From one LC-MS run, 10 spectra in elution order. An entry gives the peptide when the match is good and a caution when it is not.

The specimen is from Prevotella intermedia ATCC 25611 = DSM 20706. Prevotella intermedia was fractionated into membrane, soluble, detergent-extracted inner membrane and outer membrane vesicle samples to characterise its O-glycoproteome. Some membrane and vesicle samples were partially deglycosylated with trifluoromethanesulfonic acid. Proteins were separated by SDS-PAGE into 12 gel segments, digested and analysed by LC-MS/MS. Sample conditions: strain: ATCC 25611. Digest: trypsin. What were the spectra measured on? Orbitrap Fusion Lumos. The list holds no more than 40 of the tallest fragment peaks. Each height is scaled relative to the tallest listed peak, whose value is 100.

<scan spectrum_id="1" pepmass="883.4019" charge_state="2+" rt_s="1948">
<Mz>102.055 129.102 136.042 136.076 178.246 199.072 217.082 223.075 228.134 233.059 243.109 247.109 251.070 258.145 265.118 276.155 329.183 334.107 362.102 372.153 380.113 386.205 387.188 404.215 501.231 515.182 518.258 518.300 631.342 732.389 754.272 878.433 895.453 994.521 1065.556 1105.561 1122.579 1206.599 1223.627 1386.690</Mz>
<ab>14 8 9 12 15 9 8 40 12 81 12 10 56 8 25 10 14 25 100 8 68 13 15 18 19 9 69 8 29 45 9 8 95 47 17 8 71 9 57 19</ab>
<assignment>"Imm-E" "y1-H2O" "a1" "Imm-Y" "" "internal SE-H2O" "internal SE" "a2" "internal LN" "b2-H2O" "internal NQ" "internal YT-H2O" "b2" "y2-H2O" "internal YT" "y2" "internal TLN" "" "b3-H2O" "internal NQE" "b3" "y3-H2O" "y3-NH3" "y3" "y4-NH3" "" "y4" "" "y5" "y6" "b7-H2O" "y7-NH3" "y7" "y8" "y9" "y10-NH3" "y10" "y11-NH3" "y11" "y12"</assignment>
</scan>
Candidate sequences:
1) M(+31.99)SEYTGAVYTLNQEK (confidence 90%)
Precursor error: +0.9 ppm; Bonds covered: 12 of 14; Precursor neutral mass: 1764.789 Da

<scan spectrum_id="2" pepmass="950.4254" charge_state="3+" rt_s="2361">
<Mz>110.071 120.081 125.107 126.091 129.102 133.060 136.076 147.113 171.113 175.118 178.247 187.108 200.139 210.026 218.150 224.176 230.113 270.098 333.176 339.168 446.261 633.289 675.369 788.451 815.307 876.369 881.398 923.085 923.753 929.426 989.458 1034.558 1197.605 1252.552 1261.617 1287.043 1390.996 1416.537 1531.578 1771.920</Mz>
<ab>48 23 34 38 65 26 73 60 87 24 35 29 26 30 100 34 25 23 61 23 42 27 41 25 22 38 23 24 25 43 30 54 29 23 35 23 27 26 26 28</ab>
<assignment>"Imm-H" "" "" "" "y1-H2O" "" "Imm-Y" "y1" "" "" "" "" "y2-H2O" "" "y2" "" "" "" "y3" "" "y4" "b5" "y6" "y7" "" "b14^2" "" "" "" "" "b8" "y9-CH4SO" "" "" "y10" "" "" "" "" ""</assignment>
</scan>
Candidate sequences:
1) K(+58.01)VMSELQDMDESHYYM(+15.99)ITQLDAK (confidence 35%)
Precursor neutral mass: 2848.254 Da

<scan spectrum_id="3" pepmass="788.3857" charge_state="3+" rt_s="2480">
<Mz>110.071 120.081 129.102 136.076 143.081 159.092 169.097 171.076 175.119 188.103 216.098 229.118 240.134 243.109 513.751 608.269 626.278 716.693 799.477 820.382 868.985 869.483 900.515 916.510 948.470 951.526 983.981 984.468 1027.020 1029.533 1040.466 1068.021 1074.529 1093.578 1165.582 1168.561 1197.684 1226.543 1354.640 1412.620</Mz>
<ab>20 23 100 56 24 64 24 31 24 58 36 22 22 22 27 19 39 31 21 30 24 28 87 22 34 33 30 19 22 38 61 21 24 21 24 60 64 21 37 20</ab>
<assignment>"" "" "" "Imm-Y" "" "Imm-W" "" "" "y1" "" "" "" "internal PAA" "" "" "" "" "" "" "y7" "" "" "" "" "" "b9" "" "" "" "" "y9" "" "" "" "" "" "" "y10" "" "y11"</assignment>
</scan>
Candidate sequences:
1) KIDPAANQIWWGYGTE(+14.02)TENR (confidence 20%)
2) KIDPAANQIWWGYGTETE(+14.02)NR (confidence 20%)
The fragments leave the site open.
Precursor neutral mass: 2362.135 Da

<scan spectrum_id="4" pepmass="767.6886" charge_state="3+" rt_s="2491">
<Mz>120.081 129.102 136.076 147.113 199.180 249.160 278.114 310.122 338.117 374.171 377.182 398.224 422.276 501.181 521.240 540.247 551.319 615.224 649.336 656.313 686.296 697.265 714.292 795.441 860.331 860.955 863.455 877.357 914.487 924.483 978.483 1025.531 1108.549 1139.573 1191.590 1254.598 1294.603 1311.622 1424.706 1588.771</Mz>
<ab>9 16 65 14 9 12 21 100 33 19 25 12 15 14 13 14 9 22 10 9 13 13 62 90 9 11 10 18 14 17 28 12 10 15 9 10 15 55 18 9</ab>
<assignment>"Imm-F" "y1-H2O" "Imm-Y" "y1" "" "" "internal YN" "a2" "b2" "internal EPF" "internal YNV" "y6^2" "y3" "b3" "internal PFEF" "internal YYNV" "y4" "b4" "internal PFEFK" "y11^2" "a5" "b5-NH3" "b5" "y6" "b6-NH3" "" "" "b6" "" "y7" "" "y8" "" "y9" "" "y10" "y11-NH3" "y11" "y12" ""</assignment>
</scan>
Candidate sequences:
1) (+43.01)-MYYNVYIGDNTEPFEFKK (confidence 85%)
Precursor error: -0.9 ppm; Bonds covered: 14 of 17; Precursor neutral mass: 2300.044 Da

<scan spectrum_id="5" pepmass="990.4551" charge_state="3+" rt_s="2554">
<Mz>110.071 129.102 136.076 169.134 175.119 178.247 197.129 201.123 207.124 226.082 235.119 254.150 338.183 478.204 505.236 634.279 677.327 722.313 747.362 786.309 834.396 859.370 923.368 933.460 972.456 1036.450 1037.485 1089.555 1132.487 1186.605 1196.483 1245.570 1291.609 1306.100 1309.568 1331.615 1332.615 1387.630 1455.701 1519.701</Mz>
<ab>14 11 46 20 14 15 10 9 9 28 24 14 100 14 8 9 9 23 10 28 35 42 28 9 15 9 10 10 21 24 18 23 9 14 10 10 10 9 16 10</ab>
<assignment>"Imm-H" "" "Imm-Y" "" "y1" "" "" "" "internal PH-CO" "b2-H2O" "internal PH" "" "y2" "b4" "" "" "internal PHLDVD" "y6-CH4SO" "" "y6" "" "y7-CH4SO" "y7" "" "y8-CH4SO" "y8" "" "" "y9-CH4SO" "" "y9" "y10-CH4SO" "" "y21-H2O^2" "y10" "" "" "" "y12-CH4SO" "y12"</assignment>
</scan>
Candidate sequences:
1) (+42.01)-NSPHLDVDKWDTPILC(+57.02)IHGEM(+15.99)DYR (confidence 35%)
Precursor neutral mass: 2968.343 Da

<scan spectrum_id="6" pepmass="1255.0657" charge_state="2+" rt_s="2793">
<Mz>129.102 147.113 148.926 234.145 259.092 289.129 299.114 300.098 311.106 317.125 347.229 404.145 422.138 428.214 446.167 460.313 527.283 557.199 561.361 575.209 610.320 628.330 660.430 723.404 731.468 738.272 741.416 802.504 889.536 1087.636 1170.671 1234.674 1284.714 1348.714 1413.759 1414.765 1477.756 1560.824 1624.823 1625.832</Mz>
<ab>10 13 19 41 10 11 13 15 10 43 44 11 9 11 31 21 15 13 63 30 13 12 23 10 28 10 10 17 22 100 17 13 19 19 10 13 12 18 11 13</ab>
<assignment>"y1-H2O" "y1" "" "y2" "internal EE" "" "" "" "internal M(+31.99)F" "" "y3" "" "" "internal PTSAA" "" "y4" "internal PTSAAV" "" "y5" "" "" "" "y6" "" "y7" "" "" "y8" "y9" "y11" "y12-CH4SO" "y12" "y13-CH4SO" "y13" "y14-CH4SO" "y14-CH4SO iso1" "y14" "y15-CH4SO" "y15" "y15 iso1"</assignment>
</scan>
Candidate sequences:
1) NWEEYM(+31.99)FENM(+15.99)PTSAAVTLLSK (confidence 50%)
2) NW(+31.99)EEYMFENM(+15.99)PTSAAVTLLSK (confidence 35%)
The fragments leave the site open.
Precursor neutral mass: 2508.117 Da

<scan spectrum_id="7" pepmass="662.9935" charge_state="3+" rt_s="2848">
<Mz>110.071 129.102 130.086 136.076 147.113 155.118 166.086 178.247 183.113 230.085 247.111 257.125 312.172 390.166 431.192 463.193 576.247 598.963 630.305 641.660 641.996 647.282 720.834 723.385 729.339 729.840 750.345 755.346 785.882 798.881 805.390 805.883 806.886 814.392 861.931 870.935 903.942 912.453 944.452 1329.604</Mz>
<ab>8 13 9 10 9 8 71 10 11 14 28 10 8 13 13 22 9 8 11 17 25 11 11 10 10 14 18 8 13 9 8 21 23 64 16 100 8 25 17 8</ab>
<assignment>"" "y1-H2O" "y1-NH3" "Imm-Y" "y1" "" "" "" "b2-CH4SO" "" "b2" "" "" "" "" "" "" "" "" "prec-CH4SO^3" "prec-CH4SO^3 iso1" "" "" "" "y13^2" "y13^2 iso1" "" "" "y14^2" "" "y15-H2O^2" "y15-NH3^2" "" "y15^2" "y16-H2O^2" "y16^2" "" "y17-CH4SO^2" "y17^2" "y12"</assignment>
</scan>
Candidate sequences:
1) VM(+15.99)LGIQGGDVLNYINAQK plus a calcium ion in place of two protons (+37.947 Da), site not determined (confidence 40%)
Precursor neutral mass: 1985.959 Da

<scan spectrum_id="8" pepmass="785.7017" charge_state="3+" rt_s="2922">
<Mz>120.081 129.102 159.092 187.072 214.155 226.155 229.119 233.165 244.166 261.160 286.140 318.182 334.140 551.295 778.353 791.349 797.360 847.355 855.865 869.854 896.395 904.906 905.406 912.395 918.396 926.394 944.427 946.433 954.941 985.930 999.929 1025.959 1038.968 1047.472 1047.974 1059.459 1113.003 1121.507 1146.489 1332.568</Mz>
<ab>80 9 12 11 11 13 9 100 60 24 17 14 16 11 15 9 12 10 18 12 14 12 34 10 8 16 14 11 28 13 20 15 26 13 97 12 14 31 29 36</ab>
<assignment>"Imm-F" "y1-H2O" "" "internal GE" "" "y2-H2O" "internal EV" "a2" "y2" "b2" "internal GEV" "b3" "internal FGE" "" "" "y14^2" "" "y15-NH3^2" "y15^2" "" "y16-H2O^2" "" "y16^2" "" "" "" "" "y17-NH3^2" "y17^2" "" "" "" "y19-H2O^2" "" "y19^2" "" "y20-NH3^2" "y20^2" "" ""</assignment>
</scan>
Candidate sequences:
1) LFGEVVEVASSADDNYTYLPK with a potassium ion in place of a proton (+37.956 Da) (unlocalised) (confidence 40%)
Precursor neutral mass: 2354.083 Da

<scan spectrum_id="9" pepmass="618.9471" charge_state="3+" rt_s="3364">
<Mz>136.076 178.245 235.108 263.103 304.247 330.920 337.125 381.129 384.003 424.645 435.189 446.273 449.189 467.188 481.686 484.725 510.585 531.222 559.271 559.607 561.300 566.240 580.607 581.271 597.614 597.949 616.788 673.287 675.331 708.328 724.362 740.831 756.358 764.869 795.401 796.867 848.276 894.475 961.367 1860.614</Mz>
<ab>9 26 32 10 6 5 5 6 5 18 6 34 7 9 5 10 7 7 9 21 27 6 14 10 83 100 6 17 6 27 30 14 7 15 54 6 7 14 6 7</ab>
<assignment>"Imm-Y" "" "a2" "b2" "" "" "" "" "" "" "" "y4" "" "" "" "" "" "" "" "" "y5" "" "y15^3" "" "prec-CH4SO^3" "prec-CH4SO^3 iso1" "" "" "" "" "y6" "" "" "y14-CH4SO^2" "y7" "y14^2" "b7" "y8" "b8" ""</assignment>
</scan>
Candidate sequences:
1) DFITM(+15.99)GELVAYDAISR + a calcium ion in place of two protons (+37.947 Da) (site open) (confidence 40%)
Precursor neutral mass: 1853.819 Da

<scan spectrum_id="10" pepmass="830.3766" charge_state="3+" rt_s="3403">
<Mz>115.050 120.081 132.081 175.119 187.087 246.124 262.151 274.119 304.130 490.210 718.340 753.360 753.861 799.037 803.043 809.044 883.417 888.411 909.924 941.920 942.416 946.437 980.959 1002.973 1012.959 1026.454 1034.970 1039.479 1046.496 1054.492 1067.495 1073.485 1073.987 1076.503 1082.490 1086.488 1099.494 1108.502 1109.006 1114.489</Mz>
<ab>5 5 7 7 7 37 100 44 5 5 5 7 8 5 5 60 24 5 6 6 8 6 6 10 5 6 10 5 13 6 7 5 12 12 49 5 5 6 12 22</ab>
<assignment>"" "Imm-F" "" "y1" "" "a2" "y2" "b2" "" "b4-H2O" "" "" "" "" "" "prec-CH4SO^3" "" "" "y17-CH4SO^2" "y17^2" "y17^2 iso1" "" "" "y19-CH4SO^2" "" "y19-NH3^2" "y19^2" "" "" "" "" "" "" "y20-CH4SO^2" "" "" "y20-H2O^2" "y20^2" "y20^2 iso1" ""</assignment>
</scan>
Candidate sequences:
1) SWFSVGNSFVGLTIPYM(+15.99)TADSR + a calcium ion in place of two protons (+37.947 Da) (site open) (confidence 40%)
Precursor neutral mass: 2488.108 Da